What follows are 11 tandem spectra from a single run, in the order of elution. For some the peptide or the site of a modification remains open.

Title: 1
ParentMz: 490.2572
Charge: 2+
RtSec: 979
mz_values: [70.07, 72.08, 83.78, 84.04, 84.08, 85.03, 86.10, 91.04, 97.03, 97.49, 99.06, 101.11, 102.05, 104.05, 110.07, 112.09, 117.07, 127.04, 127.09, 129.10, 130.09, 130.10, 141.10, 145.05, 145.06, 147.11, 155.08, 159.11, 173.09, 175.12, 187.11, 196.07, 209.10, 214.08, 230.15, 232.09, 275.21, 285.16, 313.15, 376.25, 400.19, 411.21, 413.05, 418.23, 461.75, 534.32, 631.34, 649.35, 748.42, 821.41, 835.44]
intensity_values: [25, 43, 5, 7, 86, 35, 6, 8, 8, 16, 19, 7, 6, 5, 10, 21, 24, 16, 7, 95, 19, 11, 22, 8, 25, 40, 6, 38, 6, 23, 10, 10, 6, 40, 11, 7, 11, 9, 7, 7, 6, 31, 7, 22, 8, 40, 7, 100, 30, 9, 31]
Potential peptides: {"GSSVDSATKK": "99%"}
Annotation:
immonium V 72.08
immonium K-NH3 84.08
immonium K 101.11
a2+ 117.07
y1-H2O+ 129.10
y1-NH3+ 130.09
b2+ 145.06
y1+ 147.11
internal AT-H2O 155.08
internal SV-CO 159.11
internal AT 173.09
internal SV 187.11
b3-H2O+ 214.08
internal TK 230.15
b3+ 232.09
y2+ 275.21
b4-H2O+ 313.15
y3+ 376.25
y8++ 418.23
y9++ 461.75
y5+ 534.32
y6-H2O+ 631.34
y6+ 649.35
y7+ 748.42
y8+ 835.44

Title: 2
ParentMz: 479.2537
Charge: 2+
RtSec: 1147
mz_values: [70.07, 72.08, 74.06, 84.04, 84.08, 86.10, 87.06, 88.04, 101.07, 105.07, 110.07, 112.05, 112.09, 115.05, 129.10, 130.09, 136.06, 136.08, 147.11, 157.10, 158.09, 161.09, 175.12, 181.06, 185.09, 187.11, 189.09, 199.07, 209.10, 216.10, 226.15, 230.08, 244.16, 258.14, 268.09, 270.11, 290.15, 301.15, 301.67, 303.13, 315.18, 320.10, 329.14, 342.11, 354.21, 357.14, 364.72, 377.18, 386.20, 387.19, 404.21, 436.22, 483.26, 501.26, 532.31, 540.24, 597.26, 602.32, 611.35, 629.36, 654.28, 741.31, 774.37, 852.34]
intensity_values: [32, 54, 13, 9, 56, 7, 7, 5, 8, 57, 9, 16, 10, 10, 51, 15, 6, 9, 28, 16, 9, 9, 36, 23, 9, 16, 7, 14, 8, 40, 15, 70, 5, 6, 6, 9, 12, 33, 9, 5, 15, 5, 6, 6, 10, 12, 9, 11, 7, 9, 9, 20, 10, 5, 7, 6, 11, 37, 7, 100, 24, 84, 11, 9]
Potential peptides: {"GGDVPKQEK": "99%"}
Annotation:
immonium P 70.07
immonium V 72.08
immonium E-H2O 84.04
immonium K-NH3 84.08
a2+ 87.06
immonium D 88.04
immonium Q 101.07
b2+ 115.05
y1-H2O+ 129.10
y1-NH3+ 130.09
y1+ 147.11
b3+ 230.08
y2-H2O+ 258.14
a4+ 301.15
y5++ 315.18
b4+ 329.14
internal PKQ 354.21
y6++ 364.72
y3-H2O+ 386.20
y3-NH3+ 387.19
y3+ 404.21
internal PKQE 483.26
y4+ 532.31
y5-H2O+ 611.35
y5+ 629.36
Looks chimeric with: SQSGGYSDR (2+), giving y1+ 175.12, b2+ 216.10, y2+ 290.15, b3+ 303.13, y3+ 377.18, y4+ 540.24, y5+ 597.26, y6+ 654.28, y7+ 741.31

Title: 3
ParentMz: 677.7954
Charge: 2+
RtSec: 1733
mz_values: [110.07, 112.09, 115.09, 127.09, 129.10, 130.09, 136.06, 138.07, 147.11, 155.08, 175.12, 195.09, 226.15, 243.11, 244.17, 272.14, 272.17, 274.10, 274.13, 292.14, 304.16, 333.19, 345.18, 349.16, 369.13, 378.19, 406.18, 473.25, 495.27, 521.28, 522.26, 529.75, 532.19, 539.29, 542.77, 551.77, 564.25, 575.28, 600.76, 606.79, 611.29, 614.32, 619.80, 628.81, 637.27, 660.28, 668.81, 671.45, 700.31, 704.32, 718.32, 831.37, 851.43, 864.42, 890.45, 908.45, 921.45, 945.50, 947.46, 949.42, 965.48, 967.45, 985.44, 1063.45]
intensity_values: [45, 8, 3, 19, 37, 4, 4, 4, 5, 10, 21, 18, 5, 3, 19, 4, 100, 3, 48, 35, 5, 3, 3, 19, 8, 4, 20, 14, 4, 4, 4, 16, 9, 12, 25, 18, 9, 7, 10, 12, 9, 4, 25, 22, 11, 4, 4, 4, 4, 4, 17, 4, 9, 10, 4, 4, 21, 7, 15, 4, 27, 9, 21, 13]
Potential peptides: {"GPHGGPSQPTS(ph)PR": "95%"}
Annotation:
immonium H 110.07
immonium R-NH3 112.09
a2+ 127.09
b2+ 155.08
y1+ 175.12
internal HG 195.09
y2+ 272.17
b3-H2O+ 274.13
b3+ 292.14
b4+ 349.16
a5+ 378.19
b5+ 406.18
y5-H3PO4+ 539.29
y11-H3PO4++ 551.77
y11++ 600.76
prec-H3PO4++ 628.81
y5+ 637.27
b8-H2O+ 700.31
b8+ 718.32
y8-H3PO4+ 851.43
y9-H3PO4+ 908.45
y8+ 949.42
y10-H3PO4+ 965.48
b11-H3PO4+ 985.44
y10+ 1063.45

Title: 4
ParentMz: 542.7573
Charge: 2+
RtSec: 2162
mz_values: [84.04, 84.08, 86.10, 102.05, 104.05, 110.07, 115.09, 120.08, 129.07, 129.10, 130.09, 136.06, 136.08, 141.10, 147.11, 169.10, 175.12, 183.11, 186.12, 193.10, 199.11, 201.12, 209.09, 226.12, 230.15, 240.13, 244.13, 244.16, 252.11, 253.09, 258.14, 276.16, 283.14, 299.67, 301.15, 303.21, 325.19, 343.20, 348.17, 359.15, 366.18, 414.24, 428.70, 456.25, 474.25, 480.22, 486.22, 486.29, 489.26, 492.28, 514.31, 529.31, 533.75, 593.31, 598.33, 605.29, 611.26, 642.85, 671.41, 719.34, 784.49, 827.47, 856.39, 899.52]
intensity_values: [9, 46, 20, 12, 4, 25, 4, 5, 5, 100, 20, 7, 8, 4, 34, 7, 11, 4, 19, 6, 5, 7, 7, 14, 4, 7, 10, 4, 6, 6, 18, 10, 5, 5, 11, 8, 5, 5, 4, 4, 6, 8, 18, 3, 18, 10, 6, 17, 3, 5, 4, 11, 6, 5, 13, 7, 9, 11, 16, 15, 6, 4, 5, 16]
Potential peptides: {"LDHNMPTEK": "99%"}
Annotation:
immonium E-H2O 84.04
immonium K-NH3 84.08
immonium L/I 86.10
immonium E 102.05
immonium M 104.05
immonium H 110.07
y1-H2O+ 129.10
y1-NH3+ 130.09
y1+ 147.11
a2+ 201.12
y2-H2O+ 258.14
y2+ 276.16
b3-H2O+ 348.17
b3+ 366.18
y7++ 428.70
y4-H2O+ 456.25
y4+ 474.25
b4+ 480.22
y8++ 486.22
prec-H2O++ 533.75
y5+ 605.29
b5+ 611.26
y6+ 719.34
y7+ 856.39
Looks chimeric with: GKDIGKPIEK (2+), giving b2+ 186.12, b3+ 301.15, b4+ 414.24, y4+ 486.29, y6+ 671.41, y7+ 784.49, y8+ 899.52

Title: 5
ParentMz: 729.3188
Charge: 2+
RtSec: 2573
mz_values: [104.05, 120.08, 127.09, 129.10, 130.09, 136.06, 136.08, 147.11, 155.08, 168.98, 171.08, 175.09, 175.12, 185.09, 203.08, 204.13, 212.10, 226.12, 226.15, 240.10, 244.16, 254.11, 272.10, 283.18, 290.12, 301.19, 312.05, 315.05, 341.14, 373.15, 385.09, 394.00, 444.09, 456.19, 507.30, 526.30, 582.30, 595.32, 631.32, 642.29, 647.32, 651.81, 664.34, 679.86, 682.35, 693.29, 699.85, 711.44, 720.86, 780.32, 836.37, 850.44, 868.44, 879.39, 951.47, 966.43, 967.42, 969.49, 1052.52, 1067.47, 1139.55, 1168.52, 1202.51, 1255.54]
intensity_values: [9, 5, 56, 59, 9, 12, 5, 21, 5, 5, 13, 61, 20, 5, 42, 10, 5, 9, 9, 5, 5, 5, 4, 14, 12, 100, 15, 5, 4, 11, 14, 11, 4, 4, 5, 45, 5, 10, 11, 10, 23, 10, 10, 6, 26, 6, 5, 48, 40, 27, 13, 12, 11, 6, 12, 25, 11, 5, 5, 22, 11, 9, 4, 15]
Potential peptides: {"AMSTTSVSS(ph)PQPGK": "98%"}
Annotation:
immonium M 104.05
internal PG-CO 127.09
y1-H2O+ 129.10
y1-NH3+ 130.09
y1+ 147.11
internal PG 155.08
a2+ 175.09
b2+ 203.08
y2+ 204.13
internal PQ 226.12
b3-H2O+ 272.10
y3-H2O+ 283.18
b3+ 290.12
y3+ 301.19
b4-H2O+ 373.15
y5+ 526.30
y6-H3PO4+ 595.32
y7-H3PO4+ 682.35
y6+ 693.29
y7+ 780.32
y9-H3PO4+ 868.44
y8+ 879.39
y9+ 966.43
y10-H3PO4+ 969.49
y10+ 1067.47
y11+ 1168.52
y12+ 1255.54

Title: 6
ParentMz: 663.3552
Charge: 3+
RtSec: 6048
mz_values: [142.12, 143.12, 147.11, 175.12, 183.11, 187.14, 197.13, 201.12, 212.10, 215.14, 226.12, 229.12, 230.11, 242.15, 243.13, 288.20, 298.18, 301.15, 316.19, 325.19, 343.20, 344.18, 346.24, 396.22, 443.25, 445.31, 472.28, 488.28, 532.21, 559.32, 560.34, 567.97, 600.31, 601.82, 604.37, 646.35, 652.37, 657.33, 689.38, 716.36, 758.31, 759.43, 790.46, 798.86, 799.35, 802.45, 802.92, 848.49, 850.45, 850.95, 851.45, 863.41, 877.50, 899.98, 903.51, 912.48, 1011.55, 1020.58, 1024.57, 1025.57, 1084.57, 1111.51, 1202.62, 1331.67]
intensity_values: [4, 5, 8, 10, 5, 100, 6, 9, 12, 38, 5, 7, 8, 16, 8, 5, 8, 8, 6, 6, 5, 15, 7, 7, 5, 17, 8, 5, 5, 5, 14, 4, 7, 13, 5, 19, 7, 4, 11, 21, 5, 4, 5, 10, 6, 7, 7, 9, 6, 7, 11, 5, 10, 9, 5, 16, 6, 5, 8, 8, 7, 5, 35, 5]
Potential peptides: {"TITLEVKPSDTNEDVKAK": "99%"}
Annotation:
y1+ 147.11
a2+ 187.14
b2-H2O+ 197.13
y2-NH3+ 201.12
b2+ 215.14
b3-H2O+ 298.18
b3+ 316.19
internal DVK 343.20
internal TLE 344.18
y3+ 346.24
y4+ 445.31
y5+ 560.34
y12-H2O++ 657.33
y6+ 689.38
y12+ 1331.67

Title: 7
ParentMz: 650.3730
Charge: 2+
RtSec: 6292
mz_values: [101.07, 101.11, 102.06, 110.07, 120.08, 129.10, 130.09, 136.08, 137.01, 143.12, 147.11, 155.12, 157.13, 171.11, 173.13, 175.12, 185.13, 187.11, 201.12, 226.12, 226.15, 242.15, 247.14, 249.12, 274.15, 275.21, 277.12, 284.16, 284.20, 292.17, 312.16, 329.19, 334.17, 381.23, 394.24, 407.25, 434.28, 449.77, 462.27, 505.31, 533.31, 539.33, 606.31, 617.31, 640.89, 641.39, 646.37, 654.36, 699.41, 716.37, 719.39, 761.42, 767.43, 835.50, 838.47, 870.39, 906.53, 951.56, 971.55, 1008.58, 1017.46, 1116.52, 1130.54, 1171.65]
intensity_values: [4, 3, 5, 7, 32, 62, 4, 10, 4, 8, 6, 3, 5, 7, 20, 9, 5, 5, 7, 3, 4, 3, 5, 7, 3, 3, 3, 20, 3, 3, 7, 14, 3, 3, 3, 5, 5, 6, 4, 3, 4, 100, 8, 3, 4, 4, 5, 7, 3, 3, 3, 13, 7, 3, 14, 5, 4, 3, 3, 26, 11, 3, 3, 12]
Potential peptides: {"KYGLALDPIPGR": "99%"}
Annotation:
a1+ 101.11
immonium Y 136.08
internal GL-CO 143.12
internal LA-CO 157.13
internal GL 171.11
y1+ 175.12
internal LA 185.13
internal GLA 242.15
b2-H2O+ 274.15
b2+ 292.17
y3-NH3+ 312.16
y3+ 329.19
internal YGL 334.17
a4+ 434.28
b4+ 462.27
a5+ 505.31
b5+ 533.31
y5+ 539.33
y6+ 654.36
b7+ 761.42
y7+ 767.43
y8+ 838.47
y9+ 951.56
b9+ 971.55
y10+ 1008.58
y11+ 1171.65

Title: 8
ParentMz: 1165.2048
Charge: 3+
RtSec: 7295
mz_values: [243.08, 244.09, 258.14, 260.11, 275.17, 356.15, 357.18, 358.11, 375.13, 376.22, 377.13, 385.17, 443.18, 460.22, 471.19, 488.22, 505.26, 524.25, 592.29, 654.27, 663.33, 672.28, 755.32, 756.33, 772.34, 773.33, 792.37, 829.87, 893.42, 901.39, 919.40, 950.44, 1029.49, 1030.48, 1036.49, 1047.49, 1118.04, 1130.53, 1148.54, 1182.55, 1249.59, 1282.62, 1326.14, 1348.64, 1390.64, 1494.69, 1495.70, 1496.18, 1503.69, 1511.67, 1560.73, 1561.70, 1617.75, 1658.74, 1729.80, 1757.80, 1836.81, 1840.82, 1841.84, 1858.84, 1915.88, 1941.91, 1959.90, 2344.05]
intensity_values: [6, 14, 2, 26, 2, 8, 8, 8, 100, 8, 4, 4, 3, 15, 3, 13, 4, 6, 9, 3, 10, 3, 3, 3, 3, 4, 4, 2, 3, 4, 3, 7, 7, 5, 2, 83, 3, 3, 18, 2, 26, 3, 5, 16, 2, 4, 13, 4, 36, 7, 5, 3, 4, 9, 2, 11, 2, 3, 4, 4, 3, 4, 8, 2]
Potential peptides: {"MQDLPEESSLEYRQEYFVTTPGTEASETQK": "99%"}
Annotation:
b2-NH3+ 243.08
internal QD 244.09
y2-NH3+ 258.14
b2+ 260.11
y2+ 275.17
internal PEE 356.15
internal QDL 357.18
b3-NH3+ 358.11
b3+ 375.13
y3+ 376.22
internal PGTE 385.17
a4+ 460.22
b4-NH3+ 471.19
b4+ 488.22
y4+ 505.26
y10++ 524.25
y5+ 592.29
y6+ 663.33
y7+ 792.37
y8+ 893.42
y9+ 950.44
y10-H2O+ 1029.49
y10-NH3+ 1030.48
y18++ 1036.49
y10+ 1047.49
y19++ 1118.04
y11+ 1148.54
y20++ 1182.55
y12+ 1249.59
y22++ 1282.62
y23++ 1326.14
y13+ 1348.64
y24++ 1390.64
y26-H2O++ 1494.69
y14+ 1495.70
y26++ 1503.69
b13-NH3+ 1561.70
y28++ 1617.75
y17+ 1915.88

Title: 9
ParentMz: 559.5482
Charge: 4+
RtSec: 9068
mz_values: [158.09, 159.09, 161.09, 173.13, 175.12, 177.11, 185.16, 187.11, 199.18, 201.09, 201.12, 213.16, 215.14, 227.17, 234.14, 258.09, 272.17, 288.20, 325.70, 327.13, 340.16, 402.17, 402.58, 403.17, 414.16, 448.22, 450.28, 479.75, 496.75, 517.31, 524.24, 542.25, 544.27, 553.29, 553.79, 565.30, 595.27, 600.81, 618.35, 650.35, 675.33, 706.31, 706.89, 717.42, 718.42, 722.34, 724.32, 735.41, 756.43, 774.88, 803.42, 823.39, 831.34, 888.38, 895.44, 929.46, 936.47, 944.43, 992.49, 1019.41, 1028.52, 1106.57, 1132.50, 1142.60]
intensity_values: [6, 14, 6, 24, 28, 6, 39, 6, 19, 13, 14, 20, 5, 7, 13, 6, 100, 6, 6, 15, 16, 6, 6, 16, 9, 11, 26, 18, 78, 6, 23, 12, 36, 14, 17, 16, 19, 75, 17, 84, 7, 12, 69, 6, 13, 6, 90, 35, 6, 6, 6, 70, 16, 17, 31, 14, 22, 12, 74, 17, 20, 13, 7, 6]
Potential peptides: {"THDGLAEVLVLESGRKEEPR": "90%"}
Annotation:
y1-NH3+ 158.09
y1+ 175.12
internal VL-CO 185.16
internal AE 201.09
internal VL 213.16
y2+ 272.17
y8++ 479.75
b5+ 524.24
y9++ 544.27
y10++ 600.81
y11++ 650.35
b7-H2O+ 706.31
y12++ 706.89
b7+ 724.32
y13++ 756.43
b8+ 823.39
b9+ 936.47

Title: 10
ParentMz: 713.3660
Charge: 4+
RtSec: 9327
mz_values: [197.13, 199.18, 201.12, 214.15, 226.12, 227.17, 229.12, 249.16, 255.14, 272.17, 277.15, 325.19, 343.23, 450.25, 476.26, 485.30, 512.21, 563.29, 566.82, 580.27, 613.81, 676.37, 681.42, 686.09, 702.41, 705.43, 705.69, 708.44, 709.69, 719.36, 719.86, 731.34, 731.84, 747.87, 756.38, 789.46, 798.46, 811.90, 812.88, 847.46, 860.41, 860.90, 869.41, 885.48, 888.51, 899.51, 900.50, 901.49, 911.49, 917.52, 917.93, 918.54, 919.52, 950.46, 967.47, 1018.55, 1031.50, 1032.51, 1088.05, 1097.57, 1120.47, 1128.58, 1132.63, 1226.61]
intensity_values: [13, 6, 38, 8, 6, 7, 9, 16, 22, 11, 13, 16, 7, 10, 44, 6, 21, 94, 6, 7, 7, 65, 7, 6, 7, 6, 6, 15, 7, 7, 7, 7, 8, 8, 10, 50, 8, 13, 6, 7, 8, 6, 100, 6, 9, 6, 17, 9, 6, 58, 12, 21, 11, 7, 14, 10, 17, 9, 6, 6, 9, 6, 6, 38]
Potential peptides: {"LYVELHRGEEPGGGQDPVQLLSGFPR": "99%"}
Annotation:
internal PV 197.13
internal LL-CO 199.18
internal LS 201.12
internal LL 227.17
internal VE 229.12
a2+ 249.16
y2-NH3+ 255.14
y2+ 272.17
b2+ 277.15
internal PVQ 325.19
y8-H2O++ 450.25
y4+ 476.26
internal PGGGQD 512.21
y5+ 563.29
b10++ 613.81
y6+ 676.37
b13++ 719.36
b13++ isotope 719.86
b14++ 747.87
y7+ 789.46
b15++ 811.90
b16-H2O++ 860.41
b16-NH3++ 860.90
b16++ 869.41
y8-H2O+ 899.51
y8+ 917.52
b17++ 917.93
b18++ 967.47
b19++ 1031.50
b20++ 1088.05
b9+ 1097.57
b10+ 1226.61

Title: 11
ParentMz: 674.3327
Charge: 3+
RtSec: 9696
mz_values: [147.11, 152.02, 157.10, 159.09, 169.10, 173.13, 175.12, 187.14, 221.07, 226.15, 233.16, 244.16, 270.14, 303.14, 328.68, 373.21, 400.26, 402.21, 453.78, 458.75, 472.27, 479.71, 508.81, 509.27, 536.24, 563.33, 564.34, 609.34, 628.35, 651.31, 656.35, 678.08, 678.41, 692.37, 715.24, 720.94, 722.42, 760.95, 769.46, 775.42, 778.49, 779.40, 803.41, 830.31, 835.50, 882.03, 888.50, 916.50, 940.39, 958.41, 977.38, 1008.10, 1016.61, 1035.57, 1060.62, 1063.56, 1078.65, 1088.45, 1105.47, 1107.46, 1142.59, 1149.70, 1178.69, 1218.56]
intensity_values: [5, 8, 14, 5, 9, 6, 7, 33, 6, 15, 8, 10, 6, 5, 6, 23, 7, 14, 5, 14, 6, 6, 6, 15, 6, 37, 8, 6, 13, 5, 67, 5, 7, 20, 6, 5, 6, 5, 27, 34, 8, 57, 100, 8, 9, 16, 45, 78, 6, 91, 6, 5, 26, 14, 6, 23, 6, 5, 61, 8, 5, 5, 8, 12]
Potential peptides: {"FLLENSVLKMEY(ph)AEVR": "80%"}
Annotation:
y1+ 175.12
a2+ 233.16
b7+ 803.41
b8+ 916.50
y7+ 977.38
y8-NH3+ 1088.45
y8+ 1105.47
y9+ 1218.56

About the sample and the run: Species in the dataset: Macaca mulatta and Rattus norvegicus. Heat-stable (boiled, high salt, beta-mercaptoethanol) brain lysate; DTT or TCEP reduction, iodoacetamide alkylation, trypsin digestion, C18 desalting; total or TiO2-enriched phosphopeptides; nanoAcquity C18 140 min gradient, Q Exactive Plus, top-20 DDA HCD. Enzymatic digestion was performed using trypsin.